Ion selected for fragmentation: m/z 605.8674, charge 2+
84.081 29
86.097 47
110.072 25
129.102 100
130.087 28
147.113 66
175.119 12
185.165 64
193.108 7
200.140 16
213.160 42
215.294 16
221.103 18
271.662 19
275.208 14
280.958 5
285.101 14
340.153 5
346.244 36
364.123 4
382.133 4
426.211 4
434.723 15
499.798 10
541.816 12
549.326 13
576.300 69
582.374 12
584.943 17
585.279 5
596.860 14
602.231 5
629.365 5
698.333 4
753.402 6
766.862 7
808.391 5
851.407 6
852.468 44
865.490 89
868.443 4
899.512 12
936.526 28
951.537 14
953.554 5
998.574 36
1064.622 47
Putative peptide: IVVNRPADAKK
Probability correct: 0.99
Modified residues: none; Molecular formula: C53H95N17O15; Monoisotopic mass: 1209.7194 Da; Precursor error: +0.7 ppm; Share of listed intensity explained: 66%; Cleavages seen: 7 of 10; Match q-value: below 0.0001; Taxon: Frankia alni; Observed mass: 1209.720 Da; Order not fixed by the main ion series: N4-R5, P6-D8
What each peak is:
K-NH3 immonium	84.081
L/I immonium	86.097
y1-H2O+	129.102
y1-NH3+	130.087
y1+	147.113
a2+	185.165
internal-AK	200.140
b2+	213.160
y2+	275.208
y3+	346.244
y10++	549.326
b5+	582.374
prec-H2O++	596.860
y6+	629.365
b8+	865.490
y8+	899.512
b9+	936.526
y9+	998.574
b10+	1064.622

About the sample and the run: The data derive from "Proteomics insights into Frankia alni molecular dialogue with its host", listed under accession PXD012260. The sample material stems from Frankia alni ACN14a. Sample conditions: strain: ACN14a. The enzyme used for digestion was trypsin. Instrument of acquisition: Q Exactive.